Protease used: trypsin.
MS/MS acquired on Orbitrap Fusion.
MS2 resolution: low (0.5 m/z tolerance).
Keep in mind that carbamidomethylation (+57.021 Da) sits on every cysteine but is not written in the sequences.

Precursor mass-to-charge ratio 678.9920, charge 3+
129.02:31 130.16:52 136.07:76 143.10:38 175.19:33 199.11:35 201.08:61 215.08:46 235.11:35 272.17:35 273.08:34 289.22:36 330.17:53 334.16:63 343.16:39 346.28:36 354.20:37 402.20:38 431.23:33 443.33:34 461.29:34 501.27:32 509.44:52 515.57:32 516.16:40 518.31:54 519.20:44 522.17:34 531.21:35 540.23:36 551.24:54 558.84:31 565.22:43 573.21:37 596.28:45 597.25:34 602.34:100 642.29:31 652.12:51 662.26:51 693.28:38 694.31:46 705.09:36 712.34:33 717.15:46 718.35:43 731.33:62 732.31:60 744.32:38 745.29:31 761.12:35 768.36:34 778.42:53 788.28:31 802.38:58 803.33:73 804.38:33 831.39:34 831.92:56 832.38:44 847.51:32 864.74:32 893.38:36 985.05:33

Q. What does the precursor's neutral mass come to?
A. Multiplying (m/z − 1.00728) by 3 gives a neutral mass of 2033.954 Da.

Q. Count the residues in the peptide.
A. 18 residues in total.

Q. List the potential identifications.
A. AVYIAEEAEQEAEAEINR
Certainty: 99%

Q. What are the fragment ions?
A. 175.19 y1 | 289.22 y2 | 402.20 y3 | 531.21 y4 | 602.34 y5 | 731.33 y6 | 802.38 y7 | 334.16 b3 | 518.31 b5 | 847.51 b8 | 143.10 a2 | 136.07 imm Y

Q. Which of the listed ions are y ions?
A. y1, y2, y3, y4, y5, y6 and y7.